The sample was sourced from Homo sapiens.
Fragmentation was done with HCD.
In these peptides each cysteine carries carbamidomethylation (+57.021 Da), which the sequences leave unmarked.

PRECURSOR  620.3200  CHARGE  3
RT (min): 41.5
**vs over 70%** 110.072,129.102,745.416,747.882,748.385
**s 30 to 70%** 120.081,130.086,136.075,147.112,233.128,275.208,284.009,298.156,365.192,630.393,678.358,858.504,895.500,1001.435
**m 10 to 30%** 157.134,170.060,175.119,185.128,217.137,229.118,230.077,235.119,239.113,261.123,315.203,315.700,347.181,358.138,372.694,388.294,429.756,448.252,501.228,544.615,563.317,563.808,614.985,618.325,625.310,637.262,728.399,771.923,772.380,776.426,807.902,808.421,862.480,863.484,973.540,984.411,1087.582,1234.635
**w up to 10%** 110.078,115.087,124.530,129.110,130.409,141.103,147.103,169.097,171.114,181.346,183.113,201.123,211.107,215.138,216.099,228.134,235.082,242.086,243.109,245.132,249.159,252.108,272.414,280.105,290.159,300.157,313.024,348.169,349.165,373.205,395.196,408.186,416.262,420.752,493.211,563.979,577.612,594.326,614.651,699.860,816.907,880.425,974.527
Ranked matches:
1. LNHPYFNDLDNQIKK [near certain, 99%]
Modifications: none
Chemical formula: C84H127N23O25
Calculated mass: 1857.9373 Da
Bonds covered: 11 of 14
Protein match: Cyclin-dependent kinase 1 (CDK1, P06493)
Position in protein: 282-296
Organism: Homo sapiens
Fragment ions:
110.072 → immonium H
120.081 → immonium F
129.102 → y1-H2O+
130.086 → y1-NH3+
136.075 → immonium Y
147.112 → y1+
201.123 → int. DL-CO
211.107 → b2-NH3+
228.134 → b2+
229.118 → int. DL
230.077 → int. ND
233.128 → int. PY-CO
235.119 → int. HP
243.109 → int. NQ
252.108 → int. NH
261.123 → int. PY
275.208 → y2+
315.700 → y5++
347.181 → b3-H2O+
348.169 → b3-NH3+
358.138 → int. DNQ
365.192 → b3+
388.294 → y3+
420.752 → y7-H2O++
429.756 → y7++
501.228 → b8++
544.615 → y13+++
614.651 → precursor-NH3+++
614.985 → precursor-NH3+++ iso1
625.310 → b5+
630.393 → y5+
637.262 → int. PYFND
728.399 → y6-NH3+
745.416 → y6+
747.882 → y12++
748.385 → y12++ iso1
772.380 → b6+
807.902 → y13-NH3++
858.504 → y7+
973.540 → y8+
984.411 → b8-NH3+
1001.435 → b8+
1087.582 → y9+
1234.635 → y10+